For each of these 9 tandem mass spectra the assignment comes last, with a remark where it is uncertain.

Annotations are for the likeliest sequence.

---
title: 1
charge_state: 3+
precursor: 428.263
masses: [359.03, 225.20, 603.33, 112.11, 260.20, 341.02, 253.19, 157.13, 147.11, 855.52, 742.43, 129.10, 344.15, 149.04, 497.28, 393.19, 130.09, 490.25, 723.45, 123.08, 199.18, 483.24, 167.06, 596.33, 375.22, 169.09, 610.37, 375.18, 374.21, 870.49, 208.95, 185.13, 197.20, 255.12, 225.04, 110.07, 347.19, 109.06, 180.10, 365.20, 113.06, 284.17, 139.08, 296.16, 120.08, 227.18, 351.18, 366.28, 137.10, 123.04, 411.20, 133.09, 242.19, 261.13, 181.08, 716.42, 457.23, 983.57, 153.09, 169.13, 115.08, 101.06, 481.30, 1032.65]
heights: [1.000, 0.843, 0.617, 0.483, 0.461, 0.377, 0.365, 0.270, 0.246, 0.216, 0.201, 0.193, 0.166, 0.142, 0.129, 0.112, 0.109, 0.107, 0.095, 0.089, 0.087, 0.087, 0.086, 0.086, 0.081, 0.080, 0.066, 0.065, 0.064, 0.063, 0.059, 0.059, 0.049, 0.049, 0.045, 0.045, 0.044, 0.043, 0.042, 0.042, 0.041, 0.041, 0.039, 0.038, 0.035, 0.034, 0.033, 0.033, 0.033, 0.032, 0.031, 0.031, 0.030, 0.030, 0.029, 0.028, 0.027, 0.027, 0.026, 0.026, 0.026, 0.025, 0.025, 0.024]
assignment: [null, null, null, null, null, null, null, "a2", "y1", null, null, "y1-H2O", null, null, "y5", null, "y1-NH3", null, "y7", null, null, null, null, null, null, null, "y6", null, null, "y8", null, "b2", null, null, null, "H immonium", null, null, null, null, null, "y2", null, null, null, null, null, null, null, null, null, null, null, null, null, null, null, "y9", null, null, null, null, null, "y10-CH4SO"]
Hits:
#1 AILLM(+15.99)LLGGVHK at M+2 (prob. 0.90)
Monoisotopic mass: 1279.7686 Da; Bonds covered: 8 of 11; Stretches of unproven order: A1-I2, G8-V10

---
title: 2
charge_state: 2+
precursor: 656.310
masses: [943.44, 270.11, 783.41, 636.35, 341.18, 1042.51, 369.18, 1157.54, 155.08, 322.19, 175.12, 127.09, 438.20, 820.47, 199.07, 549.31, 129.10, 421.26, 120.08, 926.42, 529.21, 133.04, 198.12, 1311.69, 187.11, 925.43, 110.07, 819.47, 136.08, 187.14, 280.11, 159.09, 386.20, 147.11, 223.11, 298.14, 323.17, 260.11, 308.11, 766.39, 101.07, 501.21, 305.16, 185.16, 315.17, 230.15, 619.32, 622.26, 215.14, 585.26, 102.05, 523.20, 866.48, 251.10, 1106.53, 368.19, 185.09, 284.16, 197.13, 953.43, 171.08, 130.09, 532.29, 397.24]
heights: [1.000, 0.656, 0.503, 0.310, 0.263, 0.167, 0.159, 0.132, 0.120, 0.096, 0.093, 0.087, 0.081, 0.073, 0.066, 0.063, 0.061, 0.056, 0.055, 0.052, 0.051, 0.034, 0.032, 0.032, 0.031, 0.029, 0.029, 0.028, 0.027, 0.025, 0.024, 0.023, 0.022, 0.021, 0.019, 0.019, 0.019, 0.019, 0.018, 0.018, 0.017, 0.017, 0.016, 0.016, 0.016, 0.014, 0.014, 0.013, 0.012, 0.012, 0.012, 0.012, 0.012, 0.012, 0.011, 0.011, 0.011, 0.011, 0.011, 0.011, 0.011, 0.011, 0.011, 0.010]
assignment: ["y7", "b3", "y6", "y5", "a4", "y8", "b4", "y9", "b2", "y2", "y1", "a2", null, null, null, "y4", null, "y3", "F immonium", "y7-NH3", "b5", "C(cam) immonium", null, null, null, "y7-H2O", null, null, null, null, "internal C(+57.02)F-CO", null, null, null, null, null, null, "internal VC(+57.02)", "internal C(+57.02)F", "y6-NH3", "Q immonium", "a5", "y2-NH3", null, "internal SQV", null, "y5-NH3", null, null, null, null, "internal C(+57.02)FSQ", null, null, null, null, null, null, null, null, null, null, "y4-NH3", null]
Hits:
#1 (+26.02)-AGDVC(+57.02)FSQVFR (prob. 0.90)
Monoisotopic mass: 1310.6078 Da; Bonds covered: 9 of 10; Stretches of unproven order: A1-G2

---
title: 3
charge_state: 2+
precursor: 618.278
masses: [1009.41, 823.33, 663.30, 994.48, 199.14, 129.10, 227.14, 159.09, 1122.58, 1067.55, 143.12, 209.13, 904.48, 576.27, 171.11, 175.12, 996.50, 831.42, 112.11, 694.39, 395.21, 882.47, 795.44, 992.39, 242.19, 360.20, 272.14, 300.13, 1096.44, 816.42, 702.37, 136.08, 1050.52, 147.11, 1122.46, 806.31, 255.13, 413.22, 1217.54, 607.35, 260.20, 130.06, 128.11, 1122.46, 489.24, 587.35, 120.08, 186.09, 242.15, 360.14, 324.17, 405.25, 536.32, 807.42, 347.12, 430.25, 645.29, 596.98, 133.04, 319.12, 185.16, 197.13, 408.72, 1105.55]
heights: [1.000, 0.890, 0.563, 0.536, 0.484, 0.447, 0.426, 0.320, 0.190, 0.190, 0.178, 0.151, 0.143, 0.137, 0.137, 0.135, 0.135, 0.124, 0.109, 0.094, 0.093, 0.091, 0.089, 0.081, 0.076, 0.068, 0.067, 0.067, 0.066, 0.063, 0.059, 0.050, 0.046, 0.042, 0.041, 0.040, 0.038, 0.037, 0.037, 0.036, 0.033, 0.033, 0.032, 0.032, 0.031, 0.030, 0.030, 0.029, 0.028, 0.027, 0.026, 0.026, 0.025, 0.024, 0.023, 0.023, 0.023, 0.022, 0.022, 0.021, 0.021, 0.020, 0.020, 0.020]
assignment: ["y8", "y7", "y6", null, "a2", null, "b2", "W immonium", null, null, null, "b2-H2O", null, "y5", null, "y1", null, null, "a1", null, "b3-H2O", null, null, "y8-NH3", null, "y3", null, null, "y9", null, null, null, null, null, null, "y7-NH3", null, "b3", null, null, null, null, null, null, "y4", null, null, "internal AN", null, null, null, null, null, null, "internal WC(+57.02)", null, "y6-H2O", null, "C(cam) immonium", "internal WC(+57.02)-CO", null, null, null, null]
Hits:
#1 (+26.02)-ISWC(+57.02)SSEANR (prob. 0.80)

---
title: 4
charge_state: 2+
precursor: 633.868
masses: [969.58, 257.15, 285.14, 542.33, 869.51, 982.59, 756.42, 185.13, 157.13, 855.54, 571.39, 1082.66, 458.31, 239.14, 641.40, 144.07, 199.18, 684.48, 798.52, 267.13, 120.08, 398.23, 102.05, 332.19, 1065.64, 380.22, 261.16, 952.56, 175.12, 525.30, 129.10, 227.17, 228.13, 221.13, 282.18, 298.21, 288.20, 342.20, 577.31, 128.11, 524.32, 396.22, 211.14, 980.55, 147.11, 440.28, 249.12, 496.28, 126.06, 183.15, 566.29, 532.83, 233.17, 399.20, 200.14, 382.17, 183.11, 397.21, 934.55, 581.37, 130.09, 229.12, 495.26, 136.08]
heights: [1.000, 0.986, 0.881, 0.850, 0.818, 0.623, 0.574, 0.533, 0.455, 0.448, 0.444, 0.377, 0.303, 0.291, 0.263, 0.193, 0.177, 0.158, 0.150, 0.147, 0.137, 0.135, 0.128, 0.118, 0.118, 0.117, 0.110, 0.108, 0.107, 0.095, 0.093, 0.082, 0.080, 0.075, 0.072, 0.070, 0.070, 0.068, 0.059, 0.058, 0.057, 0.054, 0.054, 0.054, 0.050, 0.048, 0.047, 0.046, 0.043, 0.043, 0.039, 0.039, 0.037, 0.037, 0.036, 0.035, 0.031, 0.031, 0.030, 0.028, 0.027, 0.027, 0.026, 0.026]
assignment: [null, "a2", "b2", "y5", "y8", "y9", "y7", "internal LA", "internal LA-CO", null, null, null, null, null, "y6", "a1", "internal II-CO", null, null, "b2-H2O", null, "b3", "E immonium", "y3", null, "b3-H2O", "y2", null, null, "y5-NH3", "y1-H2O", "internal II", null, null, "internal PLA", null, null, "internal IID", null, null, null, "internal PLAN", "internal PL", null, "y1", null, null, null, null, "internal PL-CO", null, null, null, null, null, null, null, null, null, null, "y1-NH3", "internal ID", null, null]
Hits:
#1 (+42.01)-EIIIDVPLANK (prob. 0.75)

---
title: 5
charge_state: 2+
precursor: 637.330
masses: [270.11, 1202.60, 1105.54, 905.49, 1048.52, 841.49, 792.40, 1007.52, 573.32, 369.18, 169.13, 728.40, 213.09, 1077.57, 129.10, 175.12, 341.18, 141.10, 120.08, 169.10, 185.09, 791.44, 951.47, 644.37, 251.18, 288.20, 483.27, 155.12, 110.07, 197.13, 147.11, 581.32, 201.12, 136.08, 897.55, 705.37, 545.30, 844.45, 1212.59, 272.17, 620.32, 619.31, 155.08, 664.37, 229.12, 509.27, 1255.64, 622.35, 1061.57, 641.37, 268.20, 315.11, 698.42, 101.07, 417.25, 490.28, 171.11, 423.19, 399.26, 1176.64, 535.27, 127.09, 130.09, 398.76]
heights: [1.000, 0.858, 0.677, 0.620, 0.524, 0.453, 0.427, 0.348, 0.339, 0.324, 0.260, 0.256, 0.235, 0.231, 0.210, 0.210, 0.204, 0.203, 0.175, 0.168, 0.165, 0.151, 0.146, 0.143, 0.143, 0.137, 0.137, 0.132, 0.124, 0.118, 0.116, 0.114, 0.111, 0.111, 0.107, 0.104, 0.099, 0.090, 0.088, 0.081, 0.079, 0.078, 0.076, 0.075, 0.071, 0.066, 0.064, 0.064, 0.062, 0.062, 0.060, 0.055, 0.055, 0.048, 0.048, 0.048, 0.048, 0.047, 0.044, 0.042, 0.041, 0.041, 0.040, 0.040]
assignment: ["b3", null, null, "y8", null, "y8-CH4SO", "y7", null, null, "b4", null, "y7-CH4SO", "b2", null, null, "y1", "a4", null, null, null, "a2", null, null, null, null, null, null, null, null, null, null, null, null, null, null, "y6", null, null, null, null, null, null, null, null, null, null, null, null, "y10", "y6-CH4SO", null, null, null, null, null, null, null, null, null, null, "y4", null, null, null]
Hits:
#1 (+26.02)-DAGVISGLNVM(+15.99)R (prob. 0.85)
Monoisotopic mass: 1272.6496 Da; Bonds covered: 7 of 11; Stretches of unproven order: D1-A2, G7-L8, N9-M11

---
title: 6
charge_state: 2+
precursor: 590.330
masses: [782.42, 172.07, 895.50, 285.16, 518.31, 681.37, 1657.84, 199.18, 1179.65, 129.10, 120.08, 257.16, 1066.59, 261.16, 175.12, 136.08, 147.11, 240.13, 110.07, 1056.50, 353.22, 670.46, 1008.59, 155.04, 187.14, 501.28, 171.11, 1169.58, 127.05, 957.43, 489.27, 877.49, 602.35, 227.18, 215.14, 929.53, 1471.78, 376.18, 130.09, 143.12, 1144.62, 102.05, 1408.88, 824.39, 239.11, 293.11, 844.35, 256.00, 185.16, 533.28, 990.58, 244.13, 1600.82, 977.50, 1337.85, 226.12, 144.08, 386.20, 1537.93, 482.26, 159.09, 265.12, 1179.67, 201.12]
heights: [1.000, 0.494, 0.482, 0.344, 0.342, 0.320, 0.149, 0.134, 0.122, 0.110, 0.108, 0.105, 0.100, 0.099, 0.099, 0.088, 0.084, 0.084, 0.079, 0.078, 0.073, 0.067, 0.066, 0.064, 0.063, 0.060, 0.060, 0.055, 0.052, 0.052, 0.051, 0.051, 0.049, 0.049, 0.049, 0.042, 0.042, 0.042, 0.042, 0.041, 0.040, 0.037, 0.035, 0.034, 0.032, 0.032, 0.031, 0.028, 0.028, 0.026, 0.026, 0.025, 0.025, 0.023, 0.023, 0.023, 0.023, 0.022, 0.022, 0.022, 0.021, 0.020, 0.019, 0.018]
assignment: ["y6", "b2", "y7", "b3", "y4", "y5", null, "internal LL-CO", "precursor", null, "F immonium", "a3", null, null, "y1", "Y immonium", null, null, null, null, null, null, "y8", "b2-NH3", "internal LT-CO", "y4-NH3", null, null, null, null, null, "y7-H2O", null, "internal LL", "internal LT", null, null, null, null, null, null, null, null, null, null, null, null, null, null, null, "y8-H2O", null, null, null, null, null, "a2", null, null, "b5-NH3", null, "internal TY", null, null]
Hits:
#1 GNLLTYPFVR (prob. 0.99)
Monoisotopic mass: 1178.6448 Da; Bonds covered: 6 of 9; Termini: one end was not made by the enzyme; Stretches of unproven order: G1-N2, P7-V9

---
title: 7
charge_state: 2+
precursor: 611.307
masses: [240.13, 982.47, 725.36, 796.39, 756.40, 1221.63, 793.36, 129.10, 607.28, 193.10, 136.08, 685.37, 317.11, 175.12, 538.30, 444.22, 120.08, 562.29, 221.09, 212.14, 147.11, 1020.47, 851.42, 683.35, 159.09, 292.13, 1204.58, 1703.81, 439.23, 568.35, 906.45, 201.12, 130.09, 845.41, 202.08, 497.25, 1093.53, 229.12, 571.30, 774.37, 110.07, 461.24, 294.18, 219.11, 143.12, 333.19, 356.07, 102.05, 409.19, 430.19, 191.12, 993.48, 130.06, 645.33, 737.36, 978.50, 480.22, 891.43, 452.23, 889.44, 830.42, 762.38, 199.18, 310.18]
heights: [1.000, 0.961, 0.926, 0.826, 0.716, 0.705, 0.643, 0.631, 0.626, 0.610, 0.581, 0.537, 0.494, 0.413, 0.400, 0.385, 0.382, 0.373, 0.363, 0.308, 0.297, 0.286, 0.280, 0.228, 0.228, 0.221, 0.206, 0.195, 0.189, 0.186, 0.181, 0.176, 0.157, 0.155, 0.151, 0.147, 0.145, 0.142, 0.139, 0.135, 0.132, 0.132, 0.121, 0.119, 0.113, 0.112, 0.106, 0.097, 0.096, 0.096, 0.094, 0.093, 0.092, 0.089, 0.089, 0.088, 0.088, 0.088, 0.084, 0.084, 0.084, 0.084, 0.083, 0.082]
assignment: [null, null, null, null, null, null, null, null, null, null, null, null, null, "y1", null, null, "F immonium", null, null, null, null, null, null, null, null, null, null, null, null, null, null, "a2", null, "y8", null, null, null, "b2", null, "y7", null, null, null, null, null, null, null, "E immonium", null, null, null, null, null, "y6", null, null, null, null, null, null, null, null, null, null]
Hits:
#1 DLFAEEAAAQR at M+1 (prob. 0.75)

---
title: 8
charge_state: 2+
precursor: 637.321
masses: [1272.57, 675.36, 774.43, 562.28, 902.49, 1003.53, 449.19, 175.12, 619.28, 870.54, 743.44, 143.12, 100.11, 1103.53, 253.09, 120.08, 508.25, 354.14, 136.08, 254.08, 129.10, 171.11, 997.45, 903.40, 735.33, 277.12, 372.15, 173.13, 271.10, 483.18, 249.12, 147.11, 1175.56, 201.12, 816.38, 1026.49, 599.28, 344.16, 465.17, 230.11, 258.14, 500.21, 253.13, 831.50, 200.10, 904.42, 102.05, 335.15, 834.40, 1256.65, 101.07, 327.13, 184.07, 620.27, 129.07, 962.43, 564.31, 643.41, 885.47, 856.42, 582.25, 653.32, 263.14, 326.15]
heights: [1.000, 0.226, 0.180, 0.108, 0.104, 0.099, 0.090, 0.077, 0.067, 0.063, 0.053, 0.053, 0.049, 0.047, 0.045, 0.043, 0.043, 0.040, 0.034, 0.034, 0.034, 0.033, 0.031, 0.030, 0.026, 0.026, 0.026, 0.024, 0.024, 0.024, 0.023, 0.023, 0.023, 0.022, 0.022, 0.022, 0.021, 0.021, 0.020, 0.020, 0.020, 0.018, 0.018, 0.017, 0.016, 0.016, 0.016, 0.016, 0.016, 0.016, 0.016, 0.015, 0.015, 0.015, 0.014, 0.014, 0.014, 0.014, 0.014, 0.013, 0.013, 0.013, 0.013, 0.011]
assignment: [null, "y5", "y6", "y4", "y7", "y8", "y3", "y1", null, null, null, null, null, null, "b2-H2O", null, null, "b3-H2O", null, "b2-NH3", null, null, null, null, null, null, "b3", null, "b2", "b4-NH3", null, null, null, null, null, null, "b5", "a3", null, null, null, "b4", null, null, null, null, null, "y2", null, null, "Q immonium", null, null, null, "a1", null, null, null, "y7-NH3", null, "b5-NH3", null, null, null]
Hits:
#1 (+42.01)-NNTQVLINC(+57.02)R (prob. 0.80)

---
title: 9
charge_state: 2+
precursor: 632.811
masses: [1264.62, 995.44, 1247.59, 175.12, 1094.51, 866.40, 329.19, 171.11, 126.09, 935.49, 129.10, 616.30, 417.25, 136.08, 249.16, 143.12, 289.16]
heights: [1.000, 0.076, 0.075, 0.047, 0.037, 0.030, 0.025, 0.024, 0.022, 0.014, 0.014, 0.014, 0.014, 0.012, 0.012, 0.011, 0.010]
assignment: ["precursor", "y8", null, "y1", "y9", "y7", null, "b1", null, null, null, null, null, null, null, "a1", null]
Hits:
#1 (+42.01)-KVESEAEQFR (prob. 0.40)

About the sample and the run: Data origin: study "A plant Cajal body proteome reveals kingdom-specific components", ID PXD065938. Sample: Nicotiana benthamiana. The study isolates plant Cajal bodies from Nicotiana benthamiana leaves by fluorescence-activated nuclei and particle sorting of coilin-GFP-labelled particles and profiles them by label-free proteomics against nuclear input and negative-control samples. TurboID proximity labelling with Cajal body proteins as baits, against free TurboID, complements the isolated proteome. The deposited runs are search-engine peak list partitions, each pooling spectra from all samples of one experiment. Peptides were generated by digestion with trypsin. The software merged each recognised isotope cluster into one peak at charge 1.